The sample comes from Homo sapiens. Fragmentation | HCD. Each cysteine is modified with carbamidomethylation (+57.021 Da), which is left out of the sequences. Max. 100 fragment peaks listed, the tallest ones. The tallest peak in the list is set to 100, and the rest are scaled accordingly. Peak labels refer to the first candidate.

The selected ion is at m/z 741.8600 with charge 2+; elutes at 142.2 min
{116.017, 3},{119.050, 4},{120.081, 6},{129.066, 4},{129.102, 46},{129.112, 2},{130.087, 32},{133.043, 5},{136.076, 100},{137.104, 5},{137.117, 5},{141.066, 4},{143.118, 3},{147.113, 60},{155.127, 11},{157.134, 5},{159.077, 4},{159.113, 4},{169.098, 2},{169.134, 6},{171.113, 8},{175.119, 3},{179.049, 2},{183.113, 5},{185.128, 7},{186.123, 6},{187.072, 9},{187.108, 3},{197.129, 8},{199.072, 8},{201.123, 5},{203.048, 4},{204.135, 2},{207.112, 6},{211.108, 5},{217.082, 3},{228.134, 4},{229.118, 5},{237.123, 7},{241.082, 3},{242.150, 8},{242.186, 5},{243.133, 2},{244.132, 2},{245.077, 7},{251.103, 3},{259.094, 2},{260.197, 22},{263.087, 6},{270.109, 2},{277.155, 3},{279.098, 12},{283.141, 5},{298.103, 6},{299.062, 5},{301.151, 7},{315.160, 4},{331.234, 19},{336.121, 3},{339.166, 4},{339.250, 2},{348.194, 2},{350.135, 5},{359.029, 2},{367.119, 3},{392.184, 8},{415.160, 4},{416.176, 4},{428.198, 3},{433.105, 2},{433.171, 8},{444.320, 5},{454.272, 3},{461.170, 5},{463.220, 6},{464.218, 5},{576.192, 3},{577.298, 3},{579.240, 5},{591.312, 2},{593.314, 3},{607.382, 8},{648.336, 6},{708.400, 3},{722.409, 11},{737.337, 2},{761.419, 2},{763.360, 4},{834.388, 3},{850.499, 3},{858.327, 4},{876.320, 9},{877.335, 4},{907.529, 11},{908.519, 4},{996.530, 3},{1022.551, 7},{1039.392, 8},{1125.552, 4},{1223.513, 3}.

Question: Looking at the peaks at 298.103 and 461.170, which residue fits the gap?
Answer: The match is tyrosine (Y): gap 163.067, residue mass 163.063.

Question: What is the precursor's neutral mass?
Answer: That works out to 1481.705 Da: (m/z − 1.00728) × 2.

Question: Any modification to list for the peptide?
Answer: The answer is yes: cyclisation to pyroglutamate on the N-terminus.

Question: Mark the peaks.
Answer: 147.113 [y1 +K], 260.197 [y2 +L], 331.234 [y3 +A], 444.320 [y4 +I], 607.382 [y5 +Y], 722.409 [y6 +D], 850.499 [y7 +K], 907.529 [y8 +G], 454.272 [y8^2+], 1022.551 [y9 +D], 593.314 [y10^2+ +Y], 298.103 [b3 +(-17.03)-QDA], 461.170 [b4 +Y], 576.192 [b5 +D], 876.320 [b8 +GKD], 1039.392 [b9 +Y], 1223.513 [b11 +IA], 129.102 [y1-H2O], 130.087 [y1-NH3], 242.186 [y2-H2O], 858.327 [b8-H2O], 199.072 [a2], 270.109 [a3], 433.171 [a4], 157.134 [int IA-CO], 159.077 [int DA-CO], 185.128 [int IA], 186.123 [int GK], 187.072 [int DA], 244.132 [int KD], 251.103 [int YD-CO], 277.155 [int YI], 279.098 [int YD], 301.151 [int DGK], 336.121 [int YDG], 348.194 [int YIA], 350.135 [int DAY], 392.184 [int DYI], 416.176 [int DGKD], 463.220 [int DYIA], 136.076 [Y immonium]

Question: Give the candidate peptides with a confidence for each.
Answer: (-17.03)-QDAYDGKDYIALK, probability 99%

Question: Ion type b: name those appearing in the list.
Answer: b3, b4, b5, b8, b9 and b11.

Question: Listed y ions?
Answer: y1, y2, y3, y4, y5, y6, y7, y8, y9 and y10.

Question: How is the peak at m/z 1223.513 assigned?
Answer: m/z 1223.513 corresponds to b11, i.e. the first 11 residues (QDAYDGKDYIA), charge 1+.

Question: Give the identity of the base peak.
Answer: What appears at m/z 136.076 is Y immonium, namely the immonium ion of tyrosine.